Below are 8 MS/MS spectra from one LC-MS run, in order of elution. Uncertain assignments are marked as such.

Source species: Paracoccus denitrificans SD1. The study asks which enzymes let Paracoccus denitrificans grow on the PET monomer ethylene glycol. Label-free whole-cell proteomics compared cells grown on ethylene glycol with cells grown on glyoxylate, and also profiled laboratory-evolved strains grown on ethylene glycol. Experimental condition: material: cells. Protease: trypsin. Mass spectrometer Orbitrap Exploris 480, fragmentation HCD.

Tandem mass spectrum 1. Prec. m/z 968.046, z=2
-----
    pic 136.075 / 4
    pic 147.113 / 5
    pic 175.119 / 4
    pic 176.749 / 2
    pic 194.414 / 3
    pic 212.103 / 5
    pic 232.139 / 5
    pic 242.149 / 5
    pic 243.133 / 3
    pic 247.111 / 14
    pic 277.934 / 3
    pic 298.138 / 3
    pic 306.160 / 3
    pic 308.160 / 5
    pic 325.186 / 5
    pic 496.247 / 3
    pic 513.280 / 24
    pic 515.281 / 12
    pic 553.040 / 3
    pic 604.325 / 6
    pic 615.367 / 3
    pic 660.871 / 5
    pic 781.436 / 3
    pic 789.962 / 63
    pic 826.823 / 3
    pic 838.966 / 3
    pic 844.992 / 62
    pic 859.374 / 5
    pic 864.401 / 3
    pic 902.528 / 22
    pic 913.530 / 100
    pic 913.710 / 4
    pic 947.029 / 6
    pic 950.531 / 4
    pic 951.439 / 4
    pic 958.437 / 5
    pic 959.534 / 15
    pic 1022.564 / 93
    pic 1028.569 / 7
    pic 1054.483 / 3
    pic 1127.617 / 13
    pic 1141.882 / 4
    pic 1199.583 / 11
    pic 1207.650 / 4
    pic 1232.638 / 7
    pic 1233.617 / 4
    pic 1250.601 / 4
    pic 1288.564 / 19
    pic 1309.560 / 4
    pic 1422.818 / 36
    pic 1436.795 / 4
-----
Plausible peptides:
1. IQDRPVVVDGQIVIRPM: 99%
Bonds covered: 9 of 16 | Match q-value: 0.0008
Assigned peaks:
- 247.111: y2
- 615.367: y5
- 913.530: y8
- 1028.569: y9
- 1127.617: y10
- 1422.818: y13
- 789.962: y14++
- 242.149: b2
- 513.280: b4
- 1022.564: b9
- 1207.650: b11
- 604.325: b11++
- 660.871: b12++
- 844.992: b15++
- 781.436: y14-NH3++
- 838.966: y15-NH3++
- 496.247: b4-NH3
- 959.534: prec-NH3++

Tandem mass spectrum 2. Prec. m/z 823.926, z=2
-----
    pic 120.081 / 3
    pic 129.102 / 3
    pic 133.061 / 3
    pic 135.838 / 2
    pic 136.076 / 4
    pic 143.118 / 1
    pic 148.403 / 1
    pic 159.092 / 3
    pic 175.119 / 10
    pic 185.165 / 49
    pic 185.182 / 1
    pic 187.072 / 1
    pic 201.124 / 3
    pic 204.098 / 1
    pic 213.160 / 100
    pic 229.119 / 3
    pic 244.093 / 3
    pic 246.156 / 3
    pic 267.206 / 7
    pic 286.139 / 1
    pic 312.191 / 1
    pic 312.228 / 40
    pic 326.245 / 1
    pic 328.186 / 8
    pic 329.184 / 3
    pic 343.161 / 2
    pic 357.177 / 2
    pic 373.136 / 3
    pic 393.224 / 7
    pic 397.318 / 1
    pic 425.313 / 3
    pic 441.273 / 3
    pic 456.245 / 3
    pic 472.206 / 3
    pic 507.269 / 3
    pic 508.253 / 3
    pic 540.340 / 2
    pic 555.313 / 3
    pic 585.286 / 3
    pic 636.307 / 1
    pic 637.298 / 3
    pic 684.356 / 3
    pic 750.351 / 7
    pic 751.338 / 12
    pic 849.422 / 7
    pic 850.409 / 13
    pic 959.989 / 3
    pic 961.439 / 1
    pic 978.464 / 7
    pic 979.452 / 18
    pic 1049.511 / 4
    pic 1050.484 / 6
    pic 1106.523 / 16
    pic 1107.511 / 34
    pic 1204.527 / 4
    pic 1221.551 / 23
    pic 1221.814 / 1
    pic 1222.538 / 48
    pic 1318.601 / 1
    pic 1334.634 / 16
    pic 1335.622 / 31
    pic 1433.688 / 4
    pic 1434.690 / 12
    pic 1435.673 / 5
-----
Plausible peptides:
1. VLVIDGAEVNEN[Deamidated]FAR: 60%
2. VLVIDGAEVN[Deamidated]ENFAR: 35%
The fragments leave the site open.
Assigned peaks under the best match:
- 175.119: y1
- 246.156: y2
- 393.224: y3
- 508.253: y4
- 637.298: y5
- 751.338: y6
- 850.409: y7
- 979.452: y8
- 1050.484: y9
- 1107.511: y10
- 1222.538: y11
- 1335.622: y12
- 1434.690: y13
- 213.160: b2
- 312.228: b3
- 425.313: b4
- 540.340: b5
- 961.439: y8-H2O
- 1204.527: y11-H2O
- 1318.601: y12-NH3
- 185.165: a2
- 397.318: a4
- 201.124: int ID-CO
- 229.119: int ID
- 244.093: int NE
- 286.139: int IDG
- 326.245: int LVI
- 328.186: int VID
- 343.161: int EVN
- 357.177: int IDGA
- 373.136: int DGAE
- 441.273: int LVID
- 472.206: int EVNE
- 120.081: imm F

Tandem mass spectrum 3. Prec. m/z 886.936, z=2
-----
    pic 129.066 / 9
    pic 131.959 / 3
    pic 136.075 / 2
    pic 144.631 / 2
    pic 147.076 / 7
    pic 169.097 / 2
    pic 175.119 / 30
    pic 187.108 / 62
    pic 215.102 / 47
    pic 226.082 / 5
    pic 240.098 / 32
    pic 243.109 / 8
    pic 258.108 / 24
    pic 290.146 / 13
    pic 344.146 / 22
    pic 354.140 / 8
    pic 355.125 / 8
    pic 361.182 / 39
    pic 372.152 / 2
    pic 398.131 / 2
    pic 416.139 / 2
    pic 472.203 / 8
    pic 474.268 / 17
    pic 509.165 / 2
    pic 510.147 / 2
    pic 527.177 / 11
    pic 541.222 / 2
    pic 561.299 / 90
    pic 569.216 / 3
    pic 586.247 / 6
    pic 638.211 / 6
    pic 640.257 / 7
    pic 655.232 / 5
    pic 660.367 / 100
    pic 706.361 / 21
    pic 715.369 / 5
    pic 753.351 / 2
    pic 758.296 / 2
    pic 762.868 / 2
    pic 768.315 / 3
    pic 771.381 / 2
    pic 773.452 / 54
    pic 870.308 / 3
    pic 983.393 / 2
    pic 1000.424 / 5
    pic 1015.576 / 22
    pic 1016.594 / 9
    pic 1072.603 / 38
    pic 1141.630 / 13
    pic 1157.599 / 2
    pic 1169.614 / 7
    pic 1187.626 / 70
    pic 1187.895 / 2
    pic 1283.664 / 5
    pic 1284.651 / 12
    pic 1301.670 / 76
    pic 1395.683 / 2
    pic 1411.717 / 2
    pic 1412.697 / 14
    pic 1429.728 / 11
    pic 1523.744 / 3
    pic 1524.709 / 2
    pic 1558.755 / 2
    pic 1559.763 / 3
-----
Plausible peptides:
1. DVEQNN[Deamidated]GELIVSLADR: 99%
Bonds covered: 13 of 15 | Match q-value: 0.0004
Assigned peaks:
- 175.119: y1
- 290.146: y2
- 361.182: y3
- 474.268: y4
- 561.299: y5
- 660.367: y6
- 773.452: y7
- 1015.576: y9
- 1072.603: y10
- 1187.626: y11
- 1301.670: y12
- 1429.728: y13
- 715.369: y13++
- 215.102: b2
- 344.146: b3
- 472.203: b4
- 586.247: b5
- 758.296: b7
- 1000.424: b9
- 1412.697: b13
- 1169.614: y11-H2O
- 1283.664: y12-H2O
- 1284.651: y12-NH3
- 1411.717: y13-H2O
- 706.361: y13-H2O++
- 771.381: y14-NH3++
- 569.216: b5-NH3
- 870.308: b8-NH3
- 983.393: b9-NH3
- 187.108: a2
- 240.098: int EQ-H2O
- 243.109: int QN
- 258.108: int EQ
- 354.140: int EQN-H2O
- 372.152: int EQN
- 416.139: int NN[Deamidated]GE

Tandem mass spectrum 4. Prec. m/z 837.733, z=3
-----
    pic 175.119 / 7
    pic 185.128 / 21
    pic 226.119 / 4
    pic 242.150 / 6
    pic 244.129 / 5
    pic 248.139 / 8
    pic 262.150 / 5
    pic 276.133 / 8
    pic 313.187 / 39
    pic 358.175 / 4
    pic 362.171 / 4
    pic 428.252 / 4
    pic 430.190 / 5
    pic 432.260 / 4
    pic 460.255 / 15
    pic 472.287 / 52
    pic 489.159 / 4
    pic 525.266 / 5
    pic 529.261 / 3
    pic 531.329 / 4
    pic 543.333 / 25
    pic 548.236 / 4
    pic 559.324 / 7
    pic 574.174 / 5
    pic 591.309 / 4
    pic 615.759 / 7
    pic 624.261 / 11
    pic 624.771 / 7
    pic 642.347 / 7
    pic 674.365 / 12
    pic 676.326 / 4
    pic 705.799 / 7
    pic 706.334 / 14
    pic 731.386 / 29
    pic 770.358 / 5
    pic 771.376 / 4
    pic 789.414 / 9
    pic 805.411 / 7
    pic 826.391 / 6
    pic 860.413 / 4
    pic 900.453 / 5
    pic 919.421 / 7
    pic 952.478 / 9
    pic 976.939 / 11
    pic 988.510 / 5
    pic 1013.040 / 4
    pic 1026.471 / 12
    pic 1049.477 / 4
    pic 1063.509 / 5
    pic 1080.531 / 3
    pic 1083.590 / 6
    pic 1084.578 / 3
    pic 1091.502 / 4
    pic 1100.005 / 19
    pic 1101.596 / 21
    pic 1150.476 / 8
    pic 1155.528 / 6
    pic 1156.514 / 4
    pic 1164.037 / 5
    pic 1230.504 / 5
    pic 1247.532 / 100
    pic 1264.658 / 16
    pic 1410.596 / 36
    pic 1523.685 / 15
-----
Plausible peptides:
1. ALQFVDADKLYP[+15.9949]CT[-18.0106]NCGMAPLSR: 35%
Assigned peaks:
- 175.119: y1
- 262.150: y2
- 472.287: y4
- 674.365: y6
- 731.386: y7
- 1247.532: y12
- 1410.596: y13
- 705.799: y13++
- 1523.685: y14
- 826.391: y15++
- 976.939: y18++
- 1026.471: y19++
- 1100.005: y20++
- 1164.037: y21++
- 185.128: b2
- 313.187: b3
- 460.255: b4
- 559.324: b5
- 860.413: b8
- 988.510: b9
- 1101.596: b10
- 1264.658: b11
- 919.421: b17++
- 1230.504: y12-NH3
- 615.759: y12-NH3++
- 1155.528: y21-NH3++
- 1083.590: b10-H2O
- 432.260: a4
- 531.329: a5
- 242.150: int LQ
- 244.129: int DK
- 248.139: int QF-CO
- 276.133: int QF
- 362.171: int FVD
- 428.252: int ADKL
- 430.190: int DADK
- 574.174: int P[+15.9949]CT[-18.0106]NCG

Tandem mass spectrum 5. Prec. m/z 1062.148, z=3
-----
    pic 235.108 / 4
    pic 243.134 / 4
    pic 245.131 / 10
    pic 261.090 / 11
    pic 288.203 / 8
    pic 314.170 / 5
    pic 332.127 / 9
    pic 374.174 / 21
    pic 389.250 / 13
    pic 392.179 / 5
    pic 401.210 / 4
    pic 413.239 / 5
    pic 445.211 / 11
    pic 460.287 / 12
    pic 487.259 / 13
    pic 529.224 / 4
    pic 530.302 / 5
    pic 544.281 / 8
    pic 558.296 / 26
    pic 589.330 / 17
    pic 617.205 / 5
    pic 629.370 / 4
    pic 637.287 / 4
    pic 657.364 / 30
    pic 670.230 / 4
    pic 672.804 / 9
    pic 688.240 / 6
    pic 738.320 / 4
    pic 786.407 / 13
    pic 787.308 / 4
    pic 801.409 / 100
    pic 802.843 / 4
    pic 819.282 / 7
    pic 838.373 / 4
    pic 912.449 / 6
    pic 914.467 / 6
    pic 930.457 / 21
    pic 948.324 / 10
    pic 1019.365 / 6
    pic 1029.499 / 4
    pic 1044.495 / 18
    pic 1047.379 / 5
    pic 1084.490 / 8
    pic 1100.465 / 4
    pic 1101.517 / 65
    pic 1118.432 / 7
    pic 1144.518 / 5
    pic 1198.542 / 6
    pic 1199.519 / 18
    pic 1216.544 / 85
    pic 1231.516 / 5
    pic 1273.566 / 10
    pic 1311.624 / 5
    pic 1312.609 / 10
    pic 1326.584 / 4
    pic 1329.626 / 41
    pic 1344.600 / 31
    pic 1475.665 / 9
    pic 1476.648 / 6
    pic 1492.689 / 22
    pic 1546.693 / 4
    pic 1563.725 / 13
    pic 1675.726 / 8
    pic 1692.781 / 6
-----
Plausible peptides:
1. MIELAVEQDDEAM[Oxidation]EAYLDGNEPDEATLR selected as M+1: 90%
Bonds covered: 24 of 27 | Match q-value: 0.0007
Assigned peaks:
- 288.203: y2
- 389.250: y3
- 460.287: y4
- 589.330: y5
- 801.409: y7
- 401.210: y7++
- 930.457: y8
- 1044.495: y9
- 1101.517: y10
- 1216.544: y11
- 1329.626: y12
- 1492.689: y13
- 1563.725: y14
- 1692.781: y15
- 245.131: b2
- 374.174: b3
- 487.259: b4
- 558.296: b5
- 657.364: b6
- 786.407: b7
- 914.467: b8
- 1029.499: b9
- 1144.518: b10
- 1273.566: b11
- 1344.600: b12
- 912.449: y8-H2O
- 1084.490: y10-NH3
- 1198.542: y11-H2O
- 1311.624: y12-H2O
- 1312.609: y12-NH3
- 1475.665: y13-NH3
- 1546.693: y14-NH3
- 838.373: y15-NH3++
- 1326.584: b12-H2O
- 530.302: a5
- 629.370: a6
- 235.108: int AY
- 243.134: int IE
- 314.170: int ELA
- 392.179: int YLD
- 413.239: int ELAV

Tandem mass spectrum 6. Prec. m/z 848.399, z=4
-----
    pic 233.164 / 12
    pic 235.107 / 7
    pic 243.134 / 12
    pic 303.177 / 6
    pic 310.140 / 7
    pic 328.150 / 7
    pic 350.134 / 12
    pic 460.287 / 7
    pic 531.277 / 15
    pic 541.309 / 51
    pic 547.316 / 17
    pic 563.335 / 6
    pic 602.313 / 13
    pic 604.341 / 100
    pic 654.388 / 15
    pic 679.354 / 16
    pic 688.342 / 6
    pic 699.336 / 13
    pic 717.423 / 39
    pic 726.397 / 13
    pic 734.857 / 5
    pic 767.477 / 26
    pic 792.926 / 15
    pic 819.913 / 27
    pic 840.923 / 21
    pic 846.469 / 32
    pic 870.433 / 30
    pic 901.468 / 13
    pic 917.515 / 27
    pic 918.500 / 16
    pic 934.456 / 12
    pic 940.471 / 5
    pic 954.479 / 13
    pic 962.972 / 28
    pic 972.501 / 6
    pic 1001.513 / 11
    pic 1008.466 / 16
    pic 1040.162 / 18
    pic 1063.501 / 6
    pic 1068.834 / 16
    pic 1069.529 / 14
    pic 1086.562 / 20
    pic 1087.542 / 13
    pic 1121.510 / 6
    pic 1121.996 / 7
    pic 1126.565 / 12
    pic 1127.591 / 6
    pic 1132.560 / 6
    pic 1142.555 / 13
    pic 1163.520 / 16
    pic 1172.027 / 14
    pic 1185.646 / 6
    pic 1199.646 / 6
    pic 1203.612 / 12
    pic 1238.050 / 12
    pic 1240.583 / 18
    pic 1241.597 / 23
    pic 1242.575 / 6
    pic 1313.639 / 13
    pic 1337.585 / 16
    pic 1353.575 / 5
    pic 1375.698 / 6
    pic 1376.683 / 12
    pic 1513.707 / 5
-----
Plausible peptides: not identified

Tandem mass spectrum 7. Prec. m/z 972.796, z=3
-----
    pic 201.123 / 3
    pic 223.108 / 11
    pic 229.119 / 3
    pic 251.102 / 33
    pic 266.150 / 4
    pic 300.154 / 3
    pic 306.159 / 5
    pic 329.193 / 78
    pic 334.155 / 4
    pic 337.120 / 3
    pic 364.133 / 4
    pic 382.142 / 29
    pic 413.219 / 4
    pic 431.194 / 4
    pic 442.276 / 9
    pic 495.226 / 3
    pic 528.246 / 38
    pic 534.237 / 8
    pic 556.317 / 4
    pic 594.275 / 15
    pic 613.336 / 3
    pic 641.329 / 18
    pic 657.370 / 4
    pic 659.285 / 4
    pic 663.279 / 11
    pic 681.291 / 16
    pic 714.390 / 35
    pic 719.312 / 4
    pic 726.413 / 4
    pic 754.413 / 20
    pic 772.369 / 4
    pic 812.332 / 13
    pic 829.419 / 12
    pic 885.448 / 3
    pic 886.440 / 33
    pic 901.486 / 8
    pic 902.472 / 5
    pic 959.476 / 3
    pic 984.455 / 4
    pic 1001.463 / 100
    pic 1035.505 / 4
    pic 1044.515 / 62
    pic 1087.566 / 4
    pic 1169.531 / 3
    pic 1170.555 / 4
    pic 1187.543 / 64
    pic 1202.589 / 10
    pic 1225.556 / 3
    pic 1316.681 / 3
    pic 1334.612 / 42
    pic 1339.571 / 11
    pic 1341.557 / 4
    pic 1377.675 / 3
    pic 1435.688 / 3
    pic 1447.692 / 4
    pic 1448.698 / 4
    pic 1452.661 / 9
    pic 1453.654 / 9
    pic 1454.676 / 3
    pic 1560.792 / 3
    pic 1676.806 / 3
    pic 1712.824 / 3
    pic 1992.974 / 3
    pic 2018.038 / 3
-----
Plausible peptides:
1. SYMLGEM[Oxidation]PPAFDLLFWN[Deamidated]GDGTNLPGR selected as M+1: 90%
Bonds covered: 17 of 25
Assigned peaks:
- 329.193: y3
- 442.276: y4
- 556.317: y5
- 657.370: y6
- 714.390: y7
- 829.419: y8
- 886.440: y9
- 1001.463: y10
- 1187.543: y11
- 594.275: y11++
- 1334.612: y12
- 1447.692: y13
- 1560.792: y14
- 1044.515: y19++
- 251.102: b2
- 382.142: b3
- 495.226: b4
- 681.291: b6
- 1169.531: y11-H2O
- 1035.505: y19-H2O++
- 364.133: b3-H2O
- 534.237: b5-H2O
- 663.279: b6-H2O
- 223.108: a2
- 201.123: int DL-CO
- 229.119: int DL
- 266.150: int PPA
- 300.154: int LGE
- 306.159: int FW-CO
- 334.155: int FW
- 413.219: int PPAF
- 431.194: int MLGE
- 528.246: int PPAFD
- 641.329: int PPAFDL
- 1448.698: y13 iso1

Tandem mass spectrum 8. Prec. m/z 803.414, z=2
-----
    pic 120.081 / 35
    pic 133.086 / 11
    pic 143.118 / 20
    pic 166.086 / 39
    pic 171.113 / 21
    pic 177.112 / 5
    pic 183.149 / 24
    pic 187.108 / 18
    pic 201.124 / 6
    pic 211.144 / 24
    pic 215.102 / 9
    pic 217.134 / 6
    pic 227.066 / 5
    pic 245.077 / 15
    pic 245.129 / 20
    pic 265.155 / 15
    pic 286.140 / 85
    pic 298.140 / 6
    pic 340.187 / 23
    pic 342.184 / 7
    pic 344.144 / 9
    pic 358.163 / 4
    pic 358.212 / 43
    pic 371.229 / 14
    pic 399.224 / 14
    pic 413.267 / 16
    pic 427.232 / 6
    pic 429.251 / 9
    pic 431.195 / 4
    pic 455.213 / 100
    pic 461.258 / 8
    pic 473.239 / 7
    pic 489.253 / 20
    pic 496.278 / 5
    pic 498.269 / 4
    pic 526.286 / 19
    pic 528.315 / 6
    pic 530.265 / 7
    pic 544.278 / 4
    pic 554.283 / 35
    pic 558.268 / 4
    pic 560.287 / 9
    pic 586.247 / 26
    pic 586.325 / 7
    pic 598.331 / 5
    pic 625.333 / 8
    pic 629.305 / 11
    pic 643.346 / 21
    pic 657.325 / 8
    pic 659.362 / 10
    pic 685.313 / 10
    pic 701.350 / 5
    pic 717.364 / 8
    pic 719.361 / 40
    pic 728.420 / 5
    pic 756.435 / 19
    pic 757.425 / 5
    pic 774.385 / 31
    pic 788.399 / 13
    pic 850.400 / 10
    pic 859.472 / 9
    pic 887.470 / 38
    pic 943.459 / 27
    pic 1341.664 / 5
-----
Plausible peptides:
1. AVDLPFLMPIEDVF: 99%
Bonds covered: 9 of 13 | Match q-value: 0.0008
Assigned peaks:
- 166.086: y1
- 265.155: y2
- 719.361: y6
- 850.400: y7
- 171.113: b2
- 286.140: b3
- 399.224: b4
- 496.278: b5
- 643.346: b6
- 756.435: b7
- 887.470: b8
- 1341.664: b12
- 701.350: y6-H2O
- 625.333: b6-H2O
- 143.118: a2
- 371.229: a4
- 859.472: a8
- 340.187: int PIE
- 342.184: int LMP
- 344.144: int EDV
- 358.163: int IED
- 358.212: int LPF
- 455.213: int PIED
- 473.239: int DLPF
- 489.253: int PFLM
- 554.283: int PIEDV
- 120.081: imm F